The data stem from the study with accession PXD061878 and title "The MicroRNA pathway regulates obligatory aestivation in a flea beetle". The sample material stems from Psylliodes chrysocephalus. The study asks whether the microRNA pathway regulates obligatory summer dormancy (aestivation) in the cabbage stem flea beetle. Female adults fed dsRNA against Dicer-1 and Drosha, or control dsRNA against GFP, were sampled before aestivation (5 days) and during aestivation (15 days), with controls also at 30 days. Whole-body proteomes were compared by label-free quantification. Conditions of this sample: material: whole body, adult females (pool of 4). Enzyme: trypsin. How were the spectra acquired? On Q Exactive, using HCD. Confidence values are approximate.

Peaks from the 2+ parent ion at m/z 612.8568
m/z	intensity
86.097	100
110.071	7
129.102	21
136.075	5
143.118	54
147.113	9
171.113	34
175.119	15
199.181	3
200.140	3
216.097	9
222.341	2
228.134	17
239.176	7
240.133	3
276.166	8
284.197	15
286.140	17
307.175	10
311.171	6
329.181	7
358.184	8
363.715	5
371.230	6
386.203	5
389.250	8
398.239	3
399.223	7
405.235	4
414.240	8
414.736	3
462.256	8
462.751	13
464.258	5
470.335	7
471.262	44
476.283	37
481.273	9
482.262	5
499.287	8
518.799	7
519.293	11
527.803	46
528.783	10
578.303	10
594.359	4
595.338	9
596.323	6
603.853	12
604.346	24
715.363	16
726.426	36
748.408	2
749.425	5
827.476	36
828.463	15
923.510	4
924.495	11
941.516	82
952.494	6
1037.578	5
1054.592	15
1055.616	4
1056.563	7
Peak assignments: 175.119 = y1+, 276.166 = y2+, 389.250 = y3+, 476.283 = y4+, 307.175 = y5++, 726.426 = y6+, 363.715 = y6++, 827.476 = y7+, 414.240 = y7++, 941.516 = y8+, 471.262 = y8++, 1054.592 = y9+, 527.803 = y9++, 171.113 = b2+, 284.197 = b3+, 398.239 = b4+, 499.287 = b5+, 749.425 = b7+, 405.235 = y7-H2O++, 923.510 = y8-H2O+, 924.495 = y8-NH3+, 462.256 = y8-H2O++, 462.751 = y8-NH3++, 1037.578 = y9-NH3+, 518.799 = y9-H2O++, 519.293 = y9-NH3++, 481.273 = b5-H2O+, 482.262 = b5-NH3+, 594.359 = b6-H2O+, 143.118 = a2+, 603.853 = parent-H2O++, 604.346 = parent-NH3++, 200.140 = internal-IN-CO, 216.097 = internal-NT, 228.134 = internal-IN, 311.171 = internal-INT-H2O, 329.181 = internal-INT, 86.097 = immonium L/I, 110.071 = immonium H
Ranked matches:
1. GLINTIHSLTR	99%
Elemental formula: C53H93N17O16
Error: +0.3 ppm
Share of listed intensity explained: 79%
Cleavages seen: 9 of 10
Source protein: Cytochrome P450 (PSYICH_LOCUS5171, A0A9P0CLY5)
Residues: 254-264
Protein's organism: Psylliodes chrysocephalus
Measured neutral mass: 1223.699 Da
Likely co-fragmented peptide: AVDLLHNAAFR/2 at m/z 613.84, with 286.140 = b3+, 399.223 = b4+, 464.258 = y4+, 578.303 = y5+, 715.363 = y6+, 1056.563 = y9+